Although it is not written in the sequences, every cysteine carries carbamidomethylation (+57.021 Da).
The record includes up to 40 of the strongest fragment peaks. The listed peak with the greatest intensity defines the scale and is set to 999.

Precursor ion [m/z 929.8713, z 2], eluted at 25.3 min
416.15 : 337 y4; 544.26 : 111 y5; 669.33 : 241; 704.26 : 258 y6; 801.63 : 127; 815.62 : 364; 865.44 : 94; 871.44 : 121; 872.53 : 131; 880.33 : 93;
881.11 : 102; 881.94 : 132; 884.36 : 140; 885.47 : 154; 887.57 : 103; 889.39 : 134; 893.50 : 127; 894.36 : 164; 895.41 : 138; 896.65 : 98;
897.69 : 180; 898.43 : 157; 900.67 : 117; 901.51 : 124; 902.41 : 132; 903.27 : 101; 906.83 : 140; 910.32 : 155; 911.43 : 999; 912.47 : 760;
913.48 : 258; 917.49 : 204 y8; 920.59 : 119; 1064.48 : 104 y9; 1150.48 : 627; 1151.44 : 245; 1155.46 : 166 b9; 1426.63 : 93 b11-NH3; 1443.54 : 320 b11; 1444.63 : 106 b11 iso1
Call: M[Oxidation]MEQCVM[Oxidation]NVCQPGSR
Assignment confidence: 0.60
Not ruled out: MM[Oxidation]EQCVM[Oxidation]NVCQPGSR (confidence 0.30)
The doubt is over which residue is modified.
From protein: fructose-bisphosphatase (CHLRE_12g510650v5, A8IKQ0)
Position in protein: 224-238
Taxon: Chlamydomonas reinhardtii
Observed mass: 1857.728 Da

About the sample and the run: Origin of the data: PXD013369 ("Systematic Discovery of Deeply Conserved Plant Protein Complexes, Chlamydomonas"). In terms of species, the sample is from Chlamydomonas reinhardtii. enzyme=trypsin. Fragmented using CID. Fragment masses are of low resolution, good to about 0.5 m/z.